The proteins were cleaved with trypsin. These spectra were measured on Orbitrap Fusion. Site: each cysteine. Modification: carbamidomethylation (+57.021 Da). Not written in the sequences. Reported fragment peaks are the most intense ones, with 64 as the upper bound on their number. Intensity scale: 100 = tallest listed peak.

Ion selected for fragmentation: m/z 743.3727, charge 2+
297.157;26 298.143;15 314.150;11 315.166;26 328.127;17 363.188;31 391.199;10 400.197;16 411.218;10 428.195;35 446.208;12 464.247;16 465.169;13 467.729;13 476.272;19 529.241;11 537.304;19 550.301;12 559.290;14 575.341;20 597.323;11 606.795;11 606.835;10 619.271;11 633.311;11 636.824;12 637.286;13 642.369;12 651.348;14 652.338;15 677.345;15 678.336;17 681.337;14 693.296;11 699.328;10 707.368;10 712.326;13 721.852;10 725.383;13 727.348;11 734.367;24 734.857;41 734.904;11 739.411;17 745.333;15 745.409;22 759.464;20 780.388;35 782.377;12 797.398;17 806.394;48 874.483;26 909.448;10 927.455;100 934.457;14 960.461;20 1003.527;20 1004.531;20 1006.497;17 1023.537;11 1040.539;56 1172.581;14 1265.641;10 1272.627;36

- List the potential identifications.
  {"NVTMLFENNIYK": 0.99}

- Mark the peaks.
  y4 (537.304); y5 +N (651.348); y6 +E (780.388); y7 +F (927.455); y8 +L (1040.539); y10 +TM (1272.627); y10^2 (636.824); b3 +NVT (315.166); b4 +M (446.208); b5 +L (559.290); y7-18 (909.448); y11-18^2 (677.345); b3-18 (297.157); b3-17 (298.143); b4-18 (428.195); precursor-18^2 (734.367); precursor-17^2 (734.857); internal NIY (391.199)
Probable co-eluting peptide: GYNFEDAIVISEK (2+), giving y3 (363.188); y4 (476.272); y5 (575.341); y7 (759.464); y8 (874.483); y9 (1003.527)